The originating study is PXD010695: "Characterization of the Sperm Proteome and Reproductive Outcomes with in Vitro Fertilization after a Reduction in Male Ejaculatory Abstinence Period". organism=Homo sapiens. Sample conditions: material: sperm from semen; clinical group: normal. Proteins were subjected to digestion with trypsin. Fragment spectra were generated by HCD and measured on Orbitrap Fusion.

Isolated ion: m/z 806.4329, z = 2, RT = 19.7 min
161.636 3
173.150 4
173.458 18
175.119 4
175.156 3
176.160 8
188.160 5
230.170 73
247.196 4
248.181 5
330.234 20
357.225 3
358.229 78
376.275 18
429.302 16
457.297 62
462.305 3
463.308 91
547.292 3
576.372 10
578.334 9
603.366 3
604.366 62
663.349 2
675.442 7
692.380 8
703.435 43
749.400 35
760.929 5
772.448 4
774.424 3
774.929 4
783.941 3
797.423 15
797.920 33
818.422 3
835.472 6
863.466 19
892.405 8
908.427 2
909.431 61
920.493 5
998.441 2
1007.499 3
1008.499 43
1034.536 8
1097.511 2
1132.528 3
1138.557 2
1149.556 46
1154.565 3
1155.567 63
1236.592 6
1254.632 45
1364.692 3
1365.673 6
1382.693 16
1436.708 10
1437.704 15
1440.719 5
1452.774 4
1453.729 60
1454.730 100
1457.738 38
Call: [TMT6plex]-QVFVC[Carbamidomethyl]GNDSK[TMT6plex]
Confidence in the match: 99%
Lower-ranked matches: -
Elemental formula: C64[13C]8H116N16[15N]2O21S
Calculated mass: 1610.8492 Da
Precursor error: +1.3 ppm
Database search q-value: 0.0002
Taxon: Homo sapiens
Observed mass: 1610.851 Da
Order not fixed by the main ion series: none
Peak labels:
mz,ion
230.170,whole tag
330.234,a1
358.229,b1
376.275,y1
429.302,a2
457.297,b2
463.308,y2
576.372,a3
578.334,y3
604.366,b3
675.442,a4
692.380,y4
703.435,b4
749.400,y5
797.423,p-H2O^2
797.920,p-NH3^2
835.472,a5
863.466,b5
892.405,y6-NH3
909.431,y6
920.493,b6
1008.499,y7
1034.536,b7
1132.528,b8-NH3
1149.556,b8
1155.567,y8
1236.592,b9
1254.632,y9